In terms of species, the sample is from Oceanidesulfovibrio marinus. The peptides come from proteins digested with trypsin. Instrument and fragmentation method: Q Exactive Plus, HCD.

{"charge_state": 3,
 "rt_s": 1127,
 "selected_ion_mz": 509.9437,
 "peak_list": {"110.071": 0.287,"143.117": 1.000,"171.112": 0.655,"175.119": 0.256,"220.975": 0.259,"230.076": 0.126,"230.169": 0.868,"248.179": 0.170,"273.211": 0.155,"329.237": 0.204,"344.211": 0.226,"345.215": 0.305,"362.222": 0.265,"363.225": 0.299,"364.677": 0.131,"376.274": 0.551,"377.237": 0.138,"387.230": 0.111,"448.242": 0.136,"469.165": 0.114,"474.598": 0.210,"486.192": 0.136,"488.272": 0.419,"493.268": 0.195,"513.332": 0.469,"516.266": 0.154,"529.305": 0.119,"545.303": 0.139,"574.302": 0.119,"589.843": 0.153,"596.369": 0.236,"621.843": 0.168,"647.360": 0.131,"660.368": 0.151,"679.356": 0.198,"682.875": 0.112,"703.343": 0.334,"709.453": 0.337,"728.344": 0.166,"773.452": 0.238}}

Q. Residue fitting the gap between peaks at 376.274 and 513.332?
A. Difference 137.058, in line with histidine (H) (residue mass 137.059).

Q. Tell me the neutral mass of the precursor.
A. That works out to 1526.809 Da: (m/z − 1.00728) × 3.

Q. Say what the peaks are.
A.
- 110.071: Imm-H
- 143.117: a2
- 171.112: b2
- 230.076: DGG internal
- 230.169: cleaved tag
- 376.274: y1
- 387.230: y4²⁺
- 513.332: y2
- 529.305: y7²⁺
- 589.843: y10-CH4SO²⁺
- 596.369: y3-CH4SO
- 621.843: y10²⁺
- 647.360: y11-CH4SO²⁺
- 660.368: y3
- 679.356: y11²⁺
- 709.453: y4-CH4SO
- 773.452: y4

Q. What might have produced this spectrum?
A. VADGGANAVLM[+15.9949]HK[+229.1629]
Assignment confidence: very high, 99%